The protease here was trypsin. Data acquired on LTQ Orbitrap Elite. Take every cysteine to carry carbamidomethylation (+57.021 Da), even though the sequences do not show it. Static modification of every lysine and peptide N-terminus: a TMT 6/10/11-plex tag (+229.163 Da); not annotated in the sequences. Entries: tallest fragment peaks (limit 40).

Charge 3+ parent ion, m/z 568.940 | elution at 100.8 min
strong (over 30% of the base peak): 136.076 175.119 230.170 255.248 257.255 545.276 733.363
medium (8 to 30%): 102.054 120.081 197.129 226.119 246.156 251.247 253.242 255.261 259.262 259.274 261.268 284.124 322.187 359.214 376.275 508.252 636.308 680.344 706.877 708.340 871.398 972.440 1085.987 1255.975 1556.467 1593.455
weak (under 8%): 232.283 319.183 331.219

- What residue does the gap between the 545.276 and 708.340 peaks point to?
  The step is 163.064; tyrosine (Y) has residue mass 163.063 and matches it.

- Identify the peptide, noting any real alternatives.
  #1 EADYYTPQGEFR | secure

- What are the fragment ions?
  {"imm(E)": 102.054, "imm(F)": 120.081, "imm(Y)": 136.076, "y1": 175.119, "y3++": 226.119, "tag ion": 230.170, "y2": 322.187, "a1": 331.219, "b1": 359.214, "y4": 508.252, "b3": 545.276, "y5": 636.308, "a4": 680.344, "b4": 708.340, "y6": 733.363, "b5": 871.398}

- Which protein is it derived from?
  Dolichyl-diphosphooligosaccharide--protein glycosyltransferase subunit STT3A (MGAL_10B015109, A0A8B6H044), residues 987 to 998.